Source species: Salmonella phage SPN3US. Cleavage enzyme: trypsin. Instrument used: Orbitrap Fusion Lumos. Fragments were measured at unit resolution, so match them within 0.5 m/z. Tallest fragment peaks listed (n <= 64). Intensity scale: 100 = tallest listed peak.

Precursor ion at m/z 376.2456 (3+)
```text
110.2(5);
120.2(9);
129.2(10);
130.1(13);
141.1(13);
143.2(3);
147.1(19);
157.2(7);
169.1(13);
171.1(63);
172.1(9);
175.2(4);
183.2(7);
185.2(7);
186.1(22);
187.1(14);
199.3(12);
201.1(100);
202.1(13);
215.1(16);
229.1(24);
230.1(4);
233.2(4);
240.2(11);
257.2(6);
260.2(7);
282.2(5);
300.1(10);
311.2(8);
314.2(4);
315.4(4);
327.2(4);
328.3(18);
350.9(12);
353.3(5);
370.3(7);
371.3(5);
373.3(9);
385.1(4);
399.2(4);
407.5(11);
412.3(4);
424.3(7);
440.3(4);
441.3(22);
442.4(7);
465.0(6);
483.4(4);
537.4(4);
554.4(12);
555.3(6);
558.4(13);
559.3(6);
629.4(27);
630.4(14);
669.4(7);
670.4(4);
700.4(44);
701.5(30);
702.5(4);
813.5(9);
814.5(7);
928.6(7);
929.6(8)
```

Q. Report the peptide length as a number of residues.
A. Number of residues: 10.

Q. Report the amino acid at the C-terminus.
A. Residue: lysine (K).

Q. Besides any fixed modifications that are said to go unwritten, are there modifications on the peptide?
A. Yes. Present: carbamidomethylation on K7.

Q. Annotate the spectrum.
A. y1 +K = 147.1, y2 +L = 260.2, y3 +L = 373.3, y4 +K[Carbamidomethyl] = 558.4, y5 +A = 629.4, y6 +A = 700.4, y6^2 = 350.9, y7 +L = 813.5, y7^2 = 407.5, y8 +D = 928.6, y8^2 = 465.0, b2 +VV = 199.3, b3 +D = 314.2, y1-H2O = 129.2, a2 = 171.1, y4 isotope = 559.3, y5 isotope = 630.4

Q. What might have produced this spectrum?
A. VVDLAAK[Carbamidomethyl]LLK (90%)